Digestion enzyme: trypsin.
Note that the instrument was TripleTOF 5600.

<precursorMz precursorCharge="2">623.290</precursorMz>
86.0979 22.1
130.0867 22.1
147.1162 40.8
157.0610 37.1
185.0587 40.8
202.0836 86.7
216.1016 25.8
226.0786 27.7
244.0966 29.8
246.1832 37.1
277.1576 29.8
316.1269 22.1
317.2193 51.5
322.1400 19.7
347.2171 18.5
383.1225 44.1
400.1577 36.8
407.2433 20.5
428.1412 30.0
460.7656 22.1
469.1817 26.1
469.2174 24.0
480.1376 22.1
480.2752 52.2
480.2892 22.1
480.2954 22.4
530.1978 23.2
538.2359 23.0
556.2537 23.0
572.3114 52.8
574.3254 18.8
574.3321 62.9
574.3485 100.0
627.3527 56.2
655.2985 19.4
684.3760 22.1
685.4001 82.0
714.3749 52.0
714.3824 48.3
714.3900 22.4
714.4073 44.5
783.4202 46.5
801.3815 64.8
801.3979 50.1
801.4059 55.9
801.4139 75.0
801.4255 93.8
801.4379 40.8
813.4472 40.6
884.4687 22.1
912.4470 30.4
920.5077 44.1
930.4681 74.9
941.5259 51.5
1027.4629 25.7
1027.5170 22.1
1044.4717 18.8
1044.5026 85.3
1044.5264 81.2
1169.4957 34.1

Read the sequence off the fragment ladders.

Converting the precursor at m/z 623.290 (2+) to neutral mass gives 1244.565 Da.

y series read C-terminus first; origin at water plus a proton (19.018):
y2 246.1832: +227.1654 = a gap that could be K + V
y3 317.2193: +71.0361 = A
y4 480.2752: +163.0559 = Y
y5 627.3527: +147.0775 = F
y6 714.3824: +87.0297 = S
y7 801.4139: +87.0315 = S
y8 930.4681: +129.0542 = E
y9 1044.5026: +114.0345 = N
Last y -> MH+ (whole peptide): 201.07 = a gap that could be N + S

In the b series, reading runs from the N-terminus and begins at a proton (1.007):
b2 202.0836: +201.0763 = a gap that could be N + S
b3 316.1269: +114.0433 = N

Putting the steps together: {201.0763}NESSFYA{227.1654}. This is not a full sequence.

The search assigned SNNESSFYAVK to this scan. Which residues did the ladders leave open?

- SN: calculated 201.075, observed 201.0763
- VK: calculated 227.163, observed 227.1654
Its calculated mass is 1244.567 Da, and the precursor gives 1244.565.

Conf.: confident, 99%
Peaks accounted for: 246.18 y2; 317.22 y3; 480.28 y4; 627.35 y5; 714.38 y6; 801.41 y7; 930.47 y8; 1044.50 y9; 202.08 b2; 316.13 b3; 130.09 y1-NH3; 912.45 y8-H2O; 1027.46 y9-NH3; 185.06 b2-NH3; 428.14 b4-NH3; 322.14 int(SSF)